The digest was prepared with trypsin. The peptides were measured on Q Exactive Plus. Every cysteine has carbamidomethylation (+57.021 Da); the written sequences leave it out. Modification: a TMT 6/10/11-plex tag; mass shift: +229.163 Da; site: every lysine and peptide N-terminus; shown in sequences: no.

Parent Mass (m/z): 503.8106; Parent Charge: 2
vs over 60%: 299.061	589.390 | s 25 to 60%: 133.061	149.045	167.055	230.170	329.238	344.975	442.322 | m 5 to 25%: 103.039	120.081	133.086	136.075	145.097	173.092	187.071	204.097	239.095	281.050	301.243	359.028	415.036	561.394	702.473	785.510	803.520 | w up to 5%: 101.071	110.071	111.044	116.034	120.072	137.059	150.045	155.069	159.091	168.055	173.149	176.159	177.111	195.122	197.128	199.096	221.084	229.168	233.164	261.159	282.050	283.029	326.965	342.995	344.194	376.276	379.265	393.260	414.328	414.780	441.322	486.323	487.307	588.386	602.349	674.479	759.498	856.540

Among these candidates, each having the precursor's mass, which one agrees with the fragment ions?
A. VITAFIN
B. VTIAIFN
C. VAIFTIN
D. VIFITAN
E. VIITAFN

Answer D: VIFITAN.

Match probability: 0.98
Peak labels:
y1-NH3	116.034
F immonium	120.081
y1	133.061
internal-TA-CO	145.097
internal-TA	173.092
y2-NH3	187.071
y2	204.097
cleaved tag	230.170
internal-IF-CO	233.164
internal-IF	261.159
a1	301.243
b1	329.238
a2	414.328
b2	442.322
a3	561.394
b3	589.390
a4	674.479
b4	702.473
b5-H2O	785.510
b5	803.520
b6-H2O	856.540